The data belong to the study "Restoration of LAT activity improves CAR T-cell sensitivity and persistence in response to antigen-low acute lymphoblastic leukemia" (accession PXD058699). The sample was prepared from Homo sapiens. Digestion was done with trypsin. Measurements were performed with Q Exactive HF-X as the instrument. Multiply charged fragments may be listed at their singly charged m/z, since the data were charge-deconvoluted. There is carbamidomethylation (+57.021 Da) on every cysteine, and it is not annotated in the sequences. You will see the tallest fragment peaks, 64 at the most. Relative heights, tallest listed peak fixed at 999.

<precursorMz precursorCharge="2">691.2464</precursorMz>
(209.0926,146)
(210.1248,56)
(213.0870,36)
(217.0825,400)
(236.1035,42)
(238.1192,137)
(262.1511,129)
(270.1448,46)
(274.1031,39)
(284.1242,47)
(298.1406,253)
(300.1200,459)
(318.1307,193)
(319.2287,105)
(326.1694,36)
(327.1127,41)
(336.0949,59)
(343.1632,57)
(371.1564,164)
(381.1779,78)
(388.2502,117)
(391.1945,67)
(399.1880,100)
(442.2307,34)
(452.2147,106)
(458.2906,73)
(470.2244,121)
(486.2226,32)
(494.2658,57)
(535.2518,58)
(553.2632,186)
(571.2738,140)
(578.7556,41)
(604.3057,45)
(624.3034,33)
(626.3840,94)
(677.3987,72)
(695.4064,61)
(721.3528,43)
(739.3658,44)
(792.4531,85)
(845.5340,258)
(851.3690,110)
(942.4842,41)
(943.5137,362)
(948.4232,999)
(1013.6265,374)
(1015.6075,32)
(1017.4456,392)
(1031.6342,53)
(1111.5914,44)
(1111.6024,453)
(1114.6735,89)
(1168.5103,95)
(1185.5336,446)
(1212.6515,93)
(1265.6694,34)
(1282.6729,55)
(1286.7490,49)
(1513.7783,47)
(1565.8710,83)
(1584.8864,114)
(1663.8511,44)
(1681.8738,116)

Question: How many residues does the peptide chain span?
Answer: Number of residues: 11.

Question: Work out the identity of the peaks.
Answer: 262.1511 (y2), 336.0949 (b3-H3PO4), 343.1632 (int. NVE), 391.1945 (y3), 604.3057 (y5), 851.3690 (y7), 948.4232 (y8), 1017.4456 (y9-H3PO4)

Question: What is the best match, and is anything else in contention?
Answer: S[Phospho]VS[Phospho]PCSNVESR (confident)

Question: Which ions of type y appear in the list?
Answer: y2, y3, y5, y7 and y8.